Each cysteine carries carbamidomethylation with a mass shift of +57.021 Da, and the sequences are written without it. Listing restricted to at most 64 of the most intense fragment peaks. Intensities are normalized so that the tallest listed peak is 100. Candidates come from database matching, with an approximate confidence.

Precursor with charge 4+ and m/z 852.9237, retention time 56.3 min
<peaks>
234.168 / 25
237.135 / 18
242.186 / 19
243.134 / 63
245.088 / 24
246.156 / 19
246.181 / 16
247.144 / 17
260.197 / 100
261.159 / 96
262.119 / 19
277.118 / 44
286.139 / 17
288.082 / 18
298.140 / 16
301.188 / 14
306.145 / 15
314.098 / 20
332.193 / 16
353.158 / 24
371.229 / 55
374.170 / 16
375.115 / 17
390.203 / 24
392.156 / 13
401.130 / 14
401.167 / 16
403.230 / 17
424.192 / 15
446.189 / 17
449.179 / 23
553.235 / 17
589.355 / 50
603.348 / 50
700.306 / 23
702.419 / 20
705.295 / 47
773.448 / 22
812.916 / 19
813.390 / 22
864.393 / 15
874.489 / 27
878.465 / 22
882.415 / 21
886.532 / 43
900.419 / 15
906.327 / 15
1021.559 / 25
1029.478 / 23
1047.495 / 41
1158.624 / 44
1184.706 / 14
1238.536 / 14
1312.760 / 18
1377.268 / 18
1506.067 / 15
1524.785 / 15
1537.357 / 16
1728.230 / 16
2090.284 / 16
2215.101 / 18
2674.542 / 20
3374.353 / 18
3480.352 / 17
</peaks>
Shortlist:
1) IFETNHAFSIESDDGVELFVHFGIDTVELK | 85%
Modified residues: none
Elemental formula: C156H230N36O50
Theoretical neutral mass: 3407.6562 Da
Intensity explained: 40%
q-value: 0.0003
From protein: PTS system glucose-specific EIIA component (crr, A0A191W2J5)
Species: Vibrio anguillarum
Order taken from the database: I1-F2, T4-A7, F8-S9, I10-V20, G23-D25, T26-E28, L29-K30
Assigned peaks: 260.197: y2 | 261.159: b2 | 371.229: y3-H2O | 589.355: y5 | 1158.624: y10 | 1047.495: b9 | 874.489: y8 | 1021.559: y9 | 353.158: int(TNH) | 390.203: b3 | 1029.478: b9-H2O | 813.390: b7 | 242.186: y2-H2O | 288.082: int(DDG) | 375.115: int(SDDG) | 286.139: int(GVE) | 401.167: int(DGVE) | 424.192: int(TNHA) | 306.145: int(AFS)

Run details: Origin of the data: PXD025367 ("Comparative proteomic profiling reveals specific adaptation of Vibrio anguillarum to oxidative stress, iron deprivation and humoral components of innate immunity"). Species sampled: Vibrio anguillarum. Cleavage enzyme: trypsin. Peptides were fragmented with HCD and the spectra were recorded on Q Exactive.